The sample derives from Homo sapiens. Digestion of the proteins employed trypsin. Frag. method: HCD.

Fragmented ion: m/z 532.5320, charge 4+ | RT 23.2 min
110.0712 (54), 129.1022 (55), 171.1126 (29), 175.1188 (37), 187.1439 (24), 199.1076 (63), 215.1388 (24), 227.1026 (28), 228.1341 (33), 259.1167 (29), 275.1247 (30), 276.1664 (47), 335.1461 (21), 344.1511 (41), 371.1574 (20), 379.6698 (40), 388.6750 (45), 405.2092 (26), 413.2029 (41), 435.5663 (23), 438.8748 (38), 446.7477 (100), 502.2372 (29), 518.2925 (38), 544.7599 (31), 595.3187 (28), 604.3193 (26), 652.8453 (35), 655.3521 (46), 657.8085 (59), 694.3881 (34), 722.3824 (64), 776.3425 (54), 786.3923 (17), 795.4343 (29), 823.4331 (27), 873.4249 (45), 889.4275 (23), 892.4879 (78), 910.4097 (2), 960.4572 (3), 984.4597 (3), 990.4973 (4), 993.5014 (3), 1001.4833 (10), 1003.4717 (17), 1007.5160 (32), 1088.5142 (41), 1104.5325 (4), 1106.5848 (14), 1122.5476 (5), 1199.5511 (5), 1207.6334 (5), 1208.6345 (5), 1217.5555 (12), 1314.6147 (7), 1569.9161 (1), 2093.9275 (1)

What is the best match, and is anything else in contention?
#1 LERPPETPTVDPTVKYER, 99%

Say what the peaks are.
175.1188 y(1); 595.3187 y(4); 694.3881 y(5); 795.4343 y(6); 892.4879 y(7); 446.7477 y(7) 2+; 1007.5160 y(8); 1106.5848 y(9); 1207.6334 y(10); 604.3193 y(10) 2+; 652.8453 y(11) 2+; 435.5663 y(11) 3+; 722.3824 b(6); 823.4331 b(7); 990.4973 y(8)-NH3; 215.1388 a(2); 413.2029 internal PTVD; 1208.6345 y(10) 13C

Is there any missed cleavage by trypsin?
No cut occurred after K15, so the count is 1.